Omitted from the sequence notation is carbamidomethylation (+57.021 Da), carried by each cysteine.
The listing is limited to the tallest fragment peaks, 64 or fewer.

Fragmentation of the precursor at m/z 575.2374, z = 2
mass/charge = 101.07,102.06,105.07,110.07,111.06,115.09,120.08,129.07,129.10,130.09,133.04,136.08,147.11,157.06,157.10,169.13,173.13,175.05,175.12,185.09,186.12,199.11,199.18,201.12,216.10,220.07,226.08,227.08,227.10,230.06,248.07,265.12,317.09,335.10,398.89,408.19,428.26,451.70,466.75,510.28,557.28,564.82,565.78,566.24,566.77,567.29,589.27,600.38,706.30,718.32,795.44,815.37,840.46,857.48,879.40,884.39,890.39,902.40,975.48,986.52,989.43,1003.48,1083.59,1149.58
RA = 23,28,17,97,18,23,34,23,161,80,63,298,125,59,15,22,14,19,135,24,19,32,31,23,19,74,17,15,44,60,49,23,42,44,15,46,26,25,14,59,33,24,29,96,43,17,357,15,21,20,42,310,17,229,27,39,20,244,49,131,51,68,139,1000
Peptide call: CSSPEPMADR (almost certain)
Mods: only the fixed ones | Formula: C44H72N14O18S2 | Calculated monoisotopic mass: 1148.4590 Da | Matched intensity: 32% | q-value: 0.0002 | Protein's organism: Homo sapiens | Order not shown by the fragments: P6-D9
Peak annotations: 589.27: y5, 815.37: y7, 902.40: y8, 175.12: y1, 220.07: a2, 133.04: a1, 230.06: b2-H2O, 989.43: y9, 248.07: b2, 408.19: y7 2+, 335.10: b3, 317.09: b3-H2O, 884.39: y8-H2O, 102.06: imm E, 451.70: y8 2+, 718.32: y6

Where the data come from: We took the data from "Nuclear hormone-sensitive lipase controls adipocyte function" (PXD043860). Sample from Homo sapiens. The digesting enzyme was trypsin. Measurements were performed with Q Exactive as the instrument. Where isotope peaks gave a fragment's charge, it was converted to its singly charged m/z.